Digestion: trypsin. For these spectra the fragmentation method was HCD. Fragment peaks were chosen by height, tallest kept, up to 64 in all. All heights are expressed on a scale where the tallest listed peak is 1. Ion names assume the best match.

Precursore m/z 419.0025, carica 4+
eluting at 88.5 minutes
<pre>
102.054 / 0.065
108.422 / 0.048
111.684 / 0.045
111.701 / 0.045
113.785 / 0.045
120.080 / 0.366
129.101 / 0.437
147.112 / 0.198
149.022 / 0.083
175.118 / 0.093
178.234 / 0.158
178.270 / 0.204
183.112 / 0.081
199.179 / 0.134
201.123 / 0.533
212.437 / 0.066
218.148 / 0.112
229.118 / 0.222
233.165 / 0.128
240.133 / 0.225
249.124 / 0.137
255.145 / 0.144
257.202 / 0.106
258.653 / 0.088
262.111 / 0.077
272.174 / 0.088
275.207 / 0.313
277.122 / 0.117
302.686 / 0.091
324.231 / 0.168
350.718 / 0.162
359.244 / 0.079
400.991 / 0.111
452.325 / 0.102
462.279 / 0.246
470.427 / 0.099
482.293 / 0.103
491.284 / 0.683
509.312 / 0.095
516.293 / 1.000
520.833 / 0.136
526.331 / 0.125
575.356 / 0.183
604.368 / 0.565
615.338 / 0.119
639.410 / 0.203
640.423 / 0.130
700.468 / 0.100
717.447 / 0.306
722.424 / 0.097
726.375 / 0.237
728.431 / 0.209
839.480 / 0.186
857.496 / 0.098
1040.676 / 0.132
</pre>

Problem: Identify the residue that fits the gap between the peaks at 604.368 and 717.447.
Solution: A gap of 113.079 fits leucine or isoleucine (L/I), residue mass 113.084.

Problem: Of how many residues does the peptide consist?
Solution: Residue count: 14.

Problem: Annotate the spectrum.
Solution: 491.284: y4+ | 604.368: y5+ | 201.123: a2+ | 129.101: y1-H2O+ | 120.080: F immonium | 275.207: y2+ | 717.447: y6+ | 229.118: b2+ | 147.112: y1+ | 350.718: y6-NH3++ | 520.833: y9++ | 1040.676: y9+ | 482.293: y12+++ | 452.325: int. KPLL | 302.686: y5++ | 102.054: E immonium

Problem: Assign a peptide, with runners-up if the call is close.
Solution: VEFEKPLLLLSEKK
Reliability: firm, 99%